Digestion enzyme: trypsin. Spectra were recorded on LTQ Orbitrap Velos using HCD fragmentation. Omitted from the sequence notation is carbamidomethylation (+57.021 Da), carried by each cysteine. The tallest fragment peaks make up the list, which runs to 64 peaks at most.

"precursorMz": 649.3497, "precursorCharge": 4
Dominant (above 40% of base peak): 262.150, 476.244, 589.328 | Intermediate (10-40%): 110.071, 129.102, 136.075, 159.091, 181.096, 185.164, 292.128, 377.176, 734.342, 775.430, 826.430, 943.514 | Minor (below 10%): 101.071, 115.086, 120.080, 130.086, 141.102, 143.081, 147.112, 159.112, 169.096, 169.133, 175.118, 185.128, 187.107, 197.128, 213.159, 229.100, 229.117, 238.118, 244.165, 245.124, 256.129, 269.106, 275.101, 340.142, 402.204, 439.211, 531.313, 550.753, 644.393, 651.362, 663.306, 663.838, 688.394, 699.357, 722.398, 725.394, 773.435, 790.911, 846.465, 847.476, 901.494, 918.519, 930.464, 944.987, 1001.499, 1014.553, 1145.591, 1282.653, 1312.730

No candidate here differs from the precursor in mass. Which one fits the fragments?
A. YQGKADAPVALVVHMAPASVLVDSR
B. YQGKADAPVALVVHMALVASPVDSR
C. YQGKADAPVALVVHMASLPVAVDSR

Option A. Matched fragment ions of the b and y series: 21 for A, 17 for B and 17 for C.

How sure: 99%
Fragment matches: 101.07 (Q immonium); 110.07 (H immonium); 136.08 (Y immonium); 141.10 (internal AP-28); 159.11 (internal SV-28); 169.10 (internal AP); 169.13 (internal PV-28); 175.12 (y1); 185.13 (internal AL); 185.16 (internal LV-28); 187.11 (internal SV); 197.13 (internal PV); 213.16 (internal LV); 238.12 (internal PAS-18); 245.12 (y2-17); 256.13 (internal PAS); 262.15 (y2); 269.11 (internal HM); 275.10 (b2-17); 292.13 (b2); 340.14 (internal HMA); 377.18 (y3); 439.21 (internal VHMA); 476.24 (y4); 589.33 (y5); 663.31 (b6); 688.39 (y6); 725.39 (b14^2); 734.34 (b7); 775.43 (y7); 790.91 (b15^2); 826.43 (b16^2); 846.47 (y8); 847.48 (y8 M+1); 930.46 (b9); 943.51 (y9); 944.99 (b19-18^2); 1001.50 (b10); 1014.55 (y10); 1145.59 (y11); 1282.65 (y12); 1312.73 (b13)